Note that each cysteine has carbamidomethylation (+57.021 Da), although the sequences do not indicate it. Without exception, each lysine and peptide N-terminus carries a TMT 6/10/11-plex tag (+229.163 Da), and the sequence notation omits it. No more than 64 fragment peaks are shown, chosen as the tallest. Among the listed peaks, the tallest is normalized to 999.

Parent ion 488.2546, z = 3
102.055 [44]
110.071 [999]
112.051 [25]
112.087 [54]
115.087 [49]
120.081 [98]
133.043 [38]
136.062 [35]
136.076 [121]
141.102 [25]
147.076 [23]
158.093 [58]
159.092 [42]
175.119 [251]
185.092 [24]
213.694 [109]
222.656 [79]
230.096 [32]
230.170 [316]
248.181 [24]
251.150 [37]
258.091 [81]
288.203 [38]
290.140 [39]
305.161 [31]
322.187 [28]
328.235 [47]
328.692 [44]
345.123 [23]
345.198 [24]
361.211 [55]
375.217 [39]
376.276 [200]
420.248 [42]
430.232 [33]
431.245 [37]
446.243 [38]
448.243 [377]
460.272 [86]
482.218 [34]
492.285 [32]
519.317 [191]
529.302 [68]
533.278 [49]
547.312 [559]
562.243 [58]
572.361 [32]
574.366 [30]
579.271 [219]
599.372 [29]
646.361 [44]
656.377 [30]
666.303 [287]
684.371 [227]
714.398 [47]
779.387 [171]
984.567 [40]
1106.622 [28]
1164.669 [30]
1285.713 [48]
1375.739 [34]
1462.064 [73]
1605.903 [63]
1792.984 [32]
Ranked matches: {"MSVHLSPCFR": "99%"}
Chemical formula: C61[13C]4H104N17[15N]O16S2
Theoretical neutral mass: 1461.7424 Da
Precursor error: -0.3 ppm
Bond coverage: 9 of 9
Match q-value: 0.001
Organism: Homo sapiens
Neutral mass: 1461.742 Da
Specificity: one end was not made by the enzyme
Order taken from the database: none
Fragment ions: 110.071 Imm-H, 112.087 Imm-R-NH3, 120.081 Imm-F, 133.043 Imm-C(cam), 158.093 y1-NH3, 175.119 y1, 185.092 internal SP, 230.096 internal PC-CO, 230.170 intact tag, 251.150 internal HL, 258.091 internal PC, 290.140 y4(2+), 305.161 y2-NH3, 322.187 y2, 345.123 internal SPC, 361.211 b1, 420.248 a2, 430.232 b2-H2O, 448.243 b2, 482.218 y3, 519.317 a3, 529.302 b3-H2O, 547.312 b3, 562.243 y4-NH3, 579.271 y4, 656.377 a4, 666.303 y5, 684.371 b4, 779.387 y6

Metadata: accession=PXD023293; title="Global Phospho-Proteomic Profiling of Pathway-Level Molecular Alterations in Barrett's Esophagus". Species: Homo sapiens. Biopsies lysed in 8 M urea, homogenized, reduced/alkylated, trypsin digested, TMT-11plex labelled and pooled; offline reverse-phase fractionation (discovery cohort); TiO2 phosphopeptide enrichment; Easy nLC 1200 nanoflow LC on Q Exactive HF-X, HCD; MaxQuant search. enzyme=trypsin. The measurements were made on Q Exactive HF-X. Fragments with a clear isotope pattern were recalculated as singly charged ions.